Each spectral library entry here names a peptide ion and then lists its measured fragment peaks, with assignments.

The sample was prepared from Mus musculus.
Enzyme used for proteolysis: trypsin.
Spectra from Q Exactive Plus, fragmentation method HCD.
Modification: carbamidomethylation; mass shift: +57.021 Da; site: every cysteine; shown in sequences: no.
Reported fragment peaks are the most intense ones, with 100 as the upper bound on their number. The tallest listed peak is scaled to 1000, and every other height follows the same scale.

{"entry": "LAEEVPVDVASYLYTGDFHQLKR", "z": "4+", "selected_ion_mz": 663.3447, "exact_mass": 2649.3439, "masses": [182.081, 185.129, 187.107, 195.076, 197.128, 199.071, 199.107, 201.086, 201.122, 215.103, 215.139, 223.107, 225.123, 227.102, 230.113, 234.144, 240.096, 242.149, 245.078, 249.159, 251.101, 259.091, 277.117, 286.177, 288.202, 303.213, 312.155, 314.170, 322.139, 330.129, 340.149, 353.182, 358.160, 364.186, 400.167, 411.223, 413.240, 416.296, 417.246, 418.238, 424.221, 429.194, 431.230, 440.209, 443.217, 482.261, 500.768, 514.289, 542.280, 544.356, 546.287, 551.290, 552.281, 572.222, 632.823, 633.327, 645.355, 681.329, 689.369, 689.867, 703.258, 756.387, 770.899, 771.409, 773.405, 791.270, 792.460, 794.417, 814.409, 828.481, 853.423, 862.445, 866.361, 867.394, 879.413, 883.370, 884.401, 902.455, 938.326, 941.490, 942.497, 959.470, 970.398, 985.457, 994.397, 1000.533, 1049.515, 1054.568, 1055.573, 1085.414, 1098.536, 1101.578, 1176.130, 1227.570, 1264.649, 1377.728, 1600.454, 1787.382, 1815.725, 1902.526], "heights": [103, 374, 168, 365, 326, 110, 583, 212, 130, 119, 185, 592, 147, 707, 575, 383, 132, 112, 104, 350, 416, 216, 174, 101, 521, 101, 1000, 176, 128, 402, 153, 352, 158, 191, 105, 344, 115, 161, 113, 99, 144, 209, 105, 127, 185, 163, 118, 212, 870, 380, 819, 221, 138, 206, 227, 390, 920, 223, 156, 169, 230, 132, 111, 126, 648, 738, 134, 484, 170, 435, 564, 178, 149, 128, 109, 428, 163, 465, 852, 133, 550, 104, 130, 210, 158, 766, 217, 114, 389, 152, 409, 770, 103, 128, 602, 114, 101, 111, 110, 114], "assignment": ["", "b_2", "", "", "", "", "", "", "", "", "", "", "", "", "", "", "", "", "", "", "", "", "", "a_3", "", "y_2", "int PVD", "b_3", "int ASY", "int AEE", "int EEV-H2O", "", "int EEV", "int SYL", "", "int VPVD", "", "y_3", "", "", "", "int AEEV", "", "", "b_4", "int PVDVA", "y_8++", "a_5", "b_5", "y_4", "", "y_9++", "", "", "y_10++", "", "", "", "y_11++", "y_11++ isotope", "", "", "y_12++", "", "", "", "", "", "y_13++", "y_6", "b_8", "", "", "", "", "", "", "", "", "", "", "", "", "", "", "y_8", "", "", "", "", "", "y_9", "", "", "y_10", "y_11", "", "", "", ""]}
ID confidence: 0.99

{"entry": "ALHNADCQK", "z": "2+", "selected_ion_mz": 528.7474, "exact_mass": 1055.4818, "masses": [84.081, 86.097, 97.445, 101.071, 110.072, 116.016, 128.642, 129.103, 130.086, 147.113, 157.134, 158.963, 163.917, 175.119, 177.169, 184.936, 252.109, 304.178, 322.188, 400.973, 435.202, 436.688, 438.174, 550.225, 621.272, 718.289, 735.315, 742.387, 872.369, 1007.942, 1011.729, 1023.643, 1047.205], "heights": [295, 314, 153, 73, 1000, 53, 49, 422, 99, 73, 134, 52, 58, 97, 61, 49, 90, 110, 330, 58, 109, 218, 72, 70, 99, 99, 393, 89, 81, 63, 61, 68, 59], "assignment": ["Imm-K-NH3", "Imm-L/I", "", "Imm-Q", "Imm-H", "", "", "y_1-H2O", "y_1-NH3", "y_1", "a_2", "", "", "", "", "", "int HN", "b_3-H2O", "b_3", "", "y_3", "y_7++", "int HNAD", "y_4", "y_5", "y_6-NH3", "y_6", "", "y_7", "", "", "", ""]}
ID confidence: 0.99